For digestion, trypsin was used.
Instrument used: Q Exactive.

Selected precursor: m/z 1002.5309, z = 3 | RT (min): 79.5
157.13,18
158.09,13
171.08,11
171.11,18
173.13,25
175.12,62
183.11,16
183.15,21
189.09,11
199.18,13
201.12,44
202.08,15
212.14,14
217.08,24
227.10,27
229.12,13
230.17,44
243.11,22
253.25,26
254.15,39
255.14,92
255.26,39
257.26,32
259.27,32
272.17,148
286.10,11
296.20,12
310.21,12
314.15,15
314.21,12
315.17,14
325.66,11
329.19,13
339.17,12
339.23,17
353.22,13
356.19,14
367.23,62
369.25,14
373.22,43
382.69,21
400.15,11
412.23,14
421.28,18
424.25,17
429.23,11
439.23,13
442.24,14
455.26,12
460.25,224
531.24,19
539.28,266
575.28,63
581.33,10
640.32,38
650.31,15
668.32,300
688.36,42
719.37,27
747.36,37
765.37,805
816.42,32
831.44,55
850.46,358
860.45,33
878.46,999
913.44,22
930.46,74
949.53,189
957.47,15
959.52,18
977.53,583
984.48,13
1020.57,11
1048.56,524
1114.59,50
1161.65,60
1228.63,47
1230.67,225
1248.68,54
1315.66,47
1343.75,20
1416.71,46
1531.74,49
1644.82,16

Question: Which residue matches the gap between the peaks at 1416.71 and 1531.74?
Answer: The difference is 115.03, which corresponds to aspartate (D), residue mass 115.03.

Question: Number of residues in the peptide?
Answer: Residues: 26.

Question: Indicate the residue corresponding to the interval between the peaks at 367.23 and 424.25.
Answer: Here the gap is 57.02, a match for glycine (G) with its residue mass of 57.02.

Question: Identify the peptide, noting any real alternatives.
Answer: [+229.1629]-HGDEPLVAISLLDTSNIANQLDSTPR
Assignment confidence: very high
Other candidates: none in contention

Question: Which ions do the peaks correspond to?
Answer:
mz,ion
158.09,y1-NH3
171.08,internal TS-H2O
171.11,internal VA
173.13,internal IS-CO
175.12,y1
183.11,internal IS-H2O
189.09,internal TS
201.12,internal IS
202.08,internal SN
217.08,internal DT
227.10,internal EP
229.12,internal LD
230.17,cleaved tag
243.11,internal NQ
255.14,y2-NH3
272.17,y2
296.20,internal ISL-H2O
310.21,internal PLV
314.15,internal ANQ
314.21,internal ISL
315.17,internal SNI
325.66,b4-H2O++
339.23,a1
356.19,y3-NH3
367.23,b1
373.22,y3
424.25,b2
429.23,internal SLLD
442.24,y4-H2O
460.25,y4
539.28,b3
575.28,y5
581.33,b9++
640.32,a4
650.31,b4-H2O
668.32,b4
688.36,y6
747.36,b5-H2O
765.37,b5
816.42,y7
850.46,a6
860.45,b6-H2O
878.46,b6
913.44,y8-NH3
930.46,y8
949.53,a7
959.52,b7-H2O
977.53,b7
984.48,y9-NH3
1020.57,a8
1048.56,b8
1114.59,y10
1161.65,b9
1228.63,y11
1230.67,b10-H2O
1248.68,b10
1315.66,y12
1343.75,b11-H2O
1416.71,y13
1531.74,y14
1644.82,y15

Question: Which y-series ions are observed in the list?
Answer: y1, y2, y3, y4, y5, y6, y7, y8, y10, y11, y12, y13, y14 and y15.